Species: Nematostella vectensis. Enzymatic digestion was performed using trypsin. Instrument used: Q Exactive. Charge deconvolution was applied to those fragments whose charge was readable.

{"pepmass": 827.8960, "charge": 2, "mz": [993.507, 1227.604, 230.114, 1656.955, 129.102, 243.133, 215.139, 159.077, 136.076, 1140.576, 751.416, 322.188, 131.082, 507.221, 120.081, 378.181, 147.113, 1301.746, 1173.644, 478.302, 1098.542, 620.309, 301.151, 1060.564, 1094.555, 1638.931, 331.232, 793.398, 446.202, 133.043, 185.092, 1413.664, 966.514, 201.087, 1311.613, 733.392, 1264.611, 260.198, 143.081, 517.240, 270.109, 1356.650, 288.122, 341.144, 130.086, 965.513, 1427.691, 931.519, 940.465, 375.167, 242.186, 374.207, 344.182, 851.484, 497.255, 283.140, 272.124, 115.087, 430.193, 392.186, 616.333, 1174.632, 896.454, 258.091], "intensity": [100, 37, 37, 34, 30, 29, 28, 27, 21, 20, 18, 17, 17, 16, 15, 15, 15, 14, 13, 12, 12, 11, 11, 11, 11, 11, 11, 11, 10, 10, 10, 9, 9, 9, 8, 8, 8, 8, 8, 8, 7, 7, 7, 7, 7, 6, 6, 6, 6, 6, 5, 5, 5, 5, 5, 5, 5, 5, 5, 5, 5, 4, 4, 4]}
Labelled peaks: immonium F 120.081; y1-H2O 129.102; y1-NH3 130.086; immonium C(cam) 133.043; y1 147.113; a2 215.139; y2-H2O 242.186; b2 243.133; y2 260.198; y3 331.232; b3 344.182; y4 478.302; y6 751.416; y8 965.513; y9 1094.555; y11 1311.613
Top hit: LETGC(+57.02)EDVC(+57.02)LFALK
Match confidence: confident
Theoretical neutral mass: 1653.7742 Da
Precursor error: +1.9 ppm
Matched intensity: 26%
Cleavages seen: 9 of 13
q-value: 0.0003
Observed mass: 1653.777 Da